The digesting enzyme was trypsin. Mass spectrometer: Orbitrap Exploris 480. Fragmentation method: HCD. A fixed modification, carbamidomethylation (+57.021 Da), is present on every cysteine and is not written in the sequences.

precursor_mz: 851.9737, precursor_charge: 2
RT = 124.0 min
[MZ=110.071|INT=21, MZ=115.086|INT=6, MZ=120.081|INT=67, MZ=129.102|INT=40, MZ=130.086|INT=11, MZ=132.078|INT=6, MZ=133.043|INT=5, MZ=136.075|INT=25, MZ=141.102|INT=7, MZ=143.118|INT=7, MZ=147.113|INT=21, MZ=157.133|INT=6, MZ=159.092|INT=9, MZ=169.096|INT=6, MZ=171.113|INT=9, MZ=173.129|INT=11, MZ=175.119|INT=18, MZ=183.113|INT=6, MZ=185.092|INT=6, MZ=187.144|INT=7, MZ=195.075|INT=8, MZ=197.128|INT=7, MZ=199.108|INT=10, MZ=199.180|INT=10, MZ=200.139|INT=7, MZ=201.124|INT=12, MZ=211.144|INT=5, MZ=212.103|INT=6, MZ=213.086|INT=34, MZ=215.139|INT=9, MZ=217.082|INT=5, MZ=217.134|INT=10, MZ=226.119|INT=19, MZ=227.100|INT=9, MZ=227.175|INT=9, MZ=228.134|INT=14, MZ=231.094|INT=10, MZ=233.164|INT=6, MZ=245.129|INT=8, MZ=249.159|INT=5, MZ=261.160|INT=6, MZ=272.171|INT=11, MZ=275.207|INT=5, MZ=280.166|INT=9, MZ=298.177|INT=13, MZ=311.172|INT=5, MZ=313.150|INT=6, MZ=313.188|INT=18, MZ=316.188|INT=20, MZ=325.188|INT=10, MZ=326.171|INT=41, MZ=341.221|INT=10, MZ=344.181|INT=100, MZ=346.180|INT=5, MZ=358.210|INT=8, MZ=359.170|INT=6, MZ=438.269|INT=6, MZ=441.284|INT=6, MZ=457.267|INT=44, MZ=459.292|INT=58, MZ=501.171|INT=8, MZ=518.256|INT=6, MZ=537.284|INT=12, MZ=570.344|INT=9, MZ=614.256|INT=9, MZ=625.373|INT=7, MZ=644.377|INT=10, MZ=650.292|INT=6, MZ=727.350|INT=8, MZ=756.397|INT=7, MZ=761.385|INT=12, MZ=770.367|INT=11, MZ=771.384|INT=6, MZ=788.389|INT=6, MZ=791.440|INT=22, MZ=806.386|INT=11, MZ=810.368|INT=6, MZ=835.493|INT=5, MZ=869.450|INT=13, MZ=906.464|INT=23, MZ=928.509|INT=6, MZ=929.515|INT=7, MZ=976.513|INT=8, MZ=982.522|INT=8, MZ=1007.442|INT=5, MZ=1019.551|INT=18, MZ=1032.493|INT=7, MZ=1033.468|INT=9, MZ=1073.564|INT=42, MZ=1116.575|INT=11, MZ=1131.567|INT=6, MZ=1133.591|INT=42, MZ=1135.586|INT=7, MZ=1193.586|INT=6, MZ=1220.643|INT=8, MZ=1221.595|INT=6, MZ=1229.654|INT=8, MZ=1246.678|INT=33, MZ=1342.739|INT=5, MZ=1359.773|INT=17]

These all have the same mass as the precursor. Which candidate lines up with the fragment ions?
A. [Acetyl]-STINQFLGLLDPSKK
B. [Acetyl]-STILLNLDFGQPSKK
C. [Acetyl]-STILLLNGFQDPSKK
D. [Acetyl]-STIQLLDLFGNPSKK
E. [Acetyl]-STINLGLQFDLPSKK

Pick B, [Acetyl]-STILLNLDFGQPSKK.

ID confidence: very strong, 99%
Interpreted peaks: 120.081 imm(F), 129.102 y1-H2O, 130.086 y1-NH3, 147.113 y1, 185.092 int PS, 187.144 int TI-CO, 197.128 int TI-H2O, 199.180 int IL-CO, 200.139 int LN-CO, 213.086 b2-H2O, 215.139 int TI, 226.119 int QP, 227.175 int IL, 228.134 int LN, 231.094 b2, 275.207 y2, 313.150 int QPS, 313.188 int PSK, 316.188 a3, 326.171 b3-H2O, 344.181 b3, 441.284 y4-H2O, 457.267 b4, 459.292 y4, 570.344 b5, 644.377 y6, 791.440 y7, 906.464 y8, 1019.551 y9, 1133.591 y10, 1229.654 y11-NH3, 1246.678 y11, 1342.739 y12-NH3, 1359.773 y12